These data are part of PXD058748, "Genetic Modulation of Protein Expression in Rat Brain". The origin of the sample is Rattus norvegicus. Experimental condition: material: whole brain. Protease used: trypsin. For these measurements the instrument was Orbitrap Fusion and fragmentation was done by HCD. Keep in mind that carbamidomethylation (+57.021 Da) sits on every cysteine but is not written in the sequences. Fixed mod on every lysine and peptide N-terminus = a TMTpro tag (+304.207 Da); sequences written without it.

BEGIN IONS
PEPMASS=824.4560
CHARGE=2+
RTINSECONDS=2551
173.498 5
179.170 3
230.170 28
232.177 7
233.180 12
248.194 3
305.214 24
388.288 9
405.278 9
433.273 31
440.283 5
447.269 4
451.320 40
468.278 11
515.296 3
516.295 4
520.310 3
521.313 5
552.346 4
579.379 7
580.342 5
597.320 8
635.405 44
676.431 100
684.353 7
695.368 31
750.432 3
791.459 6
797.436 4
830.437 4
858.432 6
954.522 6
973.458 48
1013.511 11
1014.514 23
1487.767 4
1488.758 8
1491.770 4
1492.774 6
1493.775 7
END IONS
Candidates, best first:
#1 YESLTDPSK (prob. 0.99)
Modifications: only the fixed ones
Calculated mass: 1646.9012 Da
Precursor mass error: -2.3 ppm
Explained intensity: 28%
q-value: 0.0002
Observed mass: 1646.897 Da
Interpreted peaks: 305.214 is whole tag, 440.283 is a1, 451.320 is y1, 468.278 is b1, 597.320 is b2, 635.405 is y3, 684.353 is b3, 750.432 is y4, 797.436 is b4, 1013.511 is b6